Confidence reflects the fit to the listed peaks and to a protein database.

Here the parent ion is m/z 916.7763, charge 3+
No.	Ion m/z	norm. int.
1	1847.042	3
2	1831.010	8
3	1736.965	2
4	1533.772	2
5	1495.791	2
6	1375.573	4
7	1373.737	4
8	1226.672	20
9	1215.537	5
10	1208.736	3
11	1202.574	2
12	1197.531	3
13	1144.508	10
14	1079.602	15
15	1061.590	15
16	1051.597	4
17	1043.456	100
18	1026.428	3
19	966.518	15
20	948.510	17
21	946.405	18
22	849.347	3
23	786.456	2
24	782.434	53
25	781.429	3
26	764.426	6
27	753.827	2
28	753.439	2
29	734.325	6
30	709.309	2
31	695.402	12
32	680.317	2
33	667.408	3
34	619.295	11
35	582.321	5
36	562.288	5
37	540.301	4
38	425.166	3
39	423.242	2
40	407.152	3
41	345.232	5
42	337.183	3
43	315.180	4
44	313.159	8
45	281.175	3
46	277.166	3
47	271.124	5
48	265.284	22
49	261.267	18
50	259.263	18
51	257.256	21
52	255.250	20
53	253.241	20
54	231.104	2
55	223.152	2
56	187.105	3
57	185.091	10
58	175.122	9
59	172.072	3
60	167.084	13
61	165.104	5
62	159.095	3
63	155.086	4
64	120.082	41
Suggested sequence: [TMTpro]-YNLSPSIFFC[Carbamidomethyl]ATPPDDGNLC[Carbamidomethyl]R
Confidence: very high, 99%
Mods: a TMTpro tag on the N-terminus, carbamidomethylation on C10 and carbamidomethylation on C20; Chemical formula: C115[13C]7H183N29[15N]2O37S2; Precursor mass error: +2.3 ppm; Explained intensity: 63%; Backbone bonds with an ion: 15 of 20; From protein: Sorbitol dehydrogenase (Sord, G3H0S4); Position in protein: 111-131; Protein's organism: Cricetulus griseus; Residues whose order the peaks leave open: Y1-N2, P5-S6, G17-C20
Fragment ions:
- immonium F, 120.082
- int GN, 172.072
- y1, 175.122
- int SP, 185.091
- int PPDD, 425.166
- b2, 582.321
- y5, 619.295
- a3, 667.408
- b3, 695.402
- y6, 734.325
- b4-H2O, 764.426
- b4, 782.434
- y7, 849.347
- y8, 946.405
- b6-H2O, 948.510
- b6, 966.518
- y9-NH3, 1026.428
- y9, 1043.456
- b7-H2O, 1061.590
- b7, 1079.602
- y10, 1144.508
- y11-H2O, 1197.531
- y11, 1215.537
- b8, 1226.672
- b9, 1373.737
- y12, 1375.573
- b10, 1533.772

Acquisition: Taxon: Cricetulus griseus. Sample details: run type: fraction series; strain: CHO-K1 GS; material: cells; extract: tryptic peptides, high pH reversed-phase fraction; fraction: fraction 3. Digested with trypsin. The experiment used timsTOF Pro as its mass spectrometer.